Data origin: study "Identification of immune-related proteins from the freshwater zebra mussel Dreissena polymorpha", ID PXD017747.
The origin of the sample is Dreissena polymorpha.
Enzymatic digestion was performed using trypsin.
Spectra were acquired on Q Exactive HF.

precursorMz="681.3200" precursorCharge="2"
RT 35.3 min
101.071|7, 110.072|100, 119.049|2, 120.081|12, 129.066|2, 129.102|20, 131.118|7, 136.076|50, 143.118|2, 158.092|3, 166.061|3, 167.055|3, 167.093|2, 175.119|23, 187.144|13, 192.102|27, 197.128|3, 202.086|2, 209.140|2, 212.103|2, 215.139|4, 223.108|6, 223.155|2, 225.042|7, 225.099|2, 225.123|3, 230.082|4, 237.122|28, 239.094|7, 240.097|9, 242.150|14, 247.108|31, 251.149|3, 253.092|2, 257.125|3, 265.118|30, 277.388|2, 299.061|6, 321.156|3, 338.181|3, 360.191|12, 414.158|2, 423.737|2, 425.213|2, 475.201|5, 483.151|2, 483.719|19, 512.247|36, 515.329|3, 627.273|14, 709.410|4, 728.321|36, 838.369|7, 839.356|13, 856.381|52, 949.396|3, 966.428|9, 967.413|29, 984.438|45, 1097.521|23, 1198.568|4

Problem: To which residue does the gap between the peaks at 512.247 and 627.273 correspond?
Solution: The residue matching the gap of 115.026 is aspartate (D), residue mass 115.027.

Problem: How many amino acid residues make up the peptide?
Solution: Residue count: 11.

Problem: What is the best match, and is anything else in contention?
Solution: YTIQQTDSSYR (confident)

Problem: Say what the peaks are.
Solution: 175.119 y1 | 338.181 y2 | 425.213 y3 | 512.247 y4 | 627.273 y5 | 728.321 y6 | 856.381 y7 | 984.438 y8 | 1097.521 y9 | 1198.568 y10 | 265.118 b2 | 158.092 y1-17 | 321.156 y2-17 | 838.369 y7-18 | 839.356 y7-17 | 966.428 y8-18 | 967.413 y8-17 | 483.719 y8-18(2+) | 247.108 b2-18 | 360.191 b3-18 | 237.122 a2 | 187.144 int(TI-28) | 197.128 int(TI-18) | 215.139 int(TI) | 242.150 int(IQ) | 257.125 int(QQ) | 101.071 imm(Q) | 136.076 imm(Y)

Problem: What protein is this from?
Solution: VWFD domain-containing protein (DPMN_105036, A0A9D4H8U5), residues 762 to 772.

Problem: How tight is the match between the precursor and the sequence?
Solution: A theoretical m/z of 681.3202 puts the error at -0.3 ppm.

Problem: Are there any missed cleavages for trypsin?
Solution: The peptide contains none.